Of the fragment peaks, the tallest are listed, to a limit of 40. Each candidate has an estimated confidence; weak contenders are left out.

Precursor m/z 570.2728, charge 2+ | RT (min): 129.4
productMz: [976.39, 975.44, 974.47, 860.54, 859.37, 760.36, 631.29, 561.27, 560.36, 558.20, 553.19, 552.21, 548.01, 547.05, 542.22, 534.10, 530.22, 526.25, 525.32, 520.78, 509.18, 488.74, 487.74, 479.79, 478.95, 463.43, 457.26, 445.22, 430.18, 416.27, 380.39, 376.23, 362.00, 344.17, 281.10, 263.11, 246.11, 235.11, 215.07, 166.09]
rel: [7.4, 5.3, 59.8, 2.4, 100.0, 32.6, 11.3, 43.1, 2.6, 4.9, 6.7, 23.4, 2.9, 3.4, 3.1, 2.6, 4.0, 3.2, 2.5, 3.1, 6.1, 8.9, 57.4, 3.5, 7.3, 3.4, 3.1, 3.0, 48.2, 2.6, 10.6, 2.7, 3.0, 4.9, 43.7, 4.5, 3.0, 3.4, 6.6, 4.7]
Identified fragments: 166.09: y1, 263.11: y2-H2O, 281.10: y2, 380.39: y3, 445.22: b2, 509.18: y4, 561.27: prec-H2O 2+, 631.29: b4, 760.36: b5, 859.37: b6, 860.54: b6 M+1, 974.47: b7, 975.44: b7 M+1
Candidate sequences:
1. [TMT6plex]-SQGEEVDF	near certain
Precursor error: -3.0 ppm
Bonds covered: 5 of 7
Organism: Rattus norvegicus

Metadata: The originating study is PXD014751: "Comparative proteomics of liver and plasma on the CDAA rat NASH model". Origin (species): Rattus norvegicus. Conditions of this sample: strain: Han Wistar (RjHan:WI); time: 12 weeks on diet; diet: CDAA and CSAA animals mixed in one TMT plex. The proteins underwent trypsin digestion. Setup: Orbitrap Fusion Lumos, CID. MS2 resolution: low (0.5 m/z tolerance).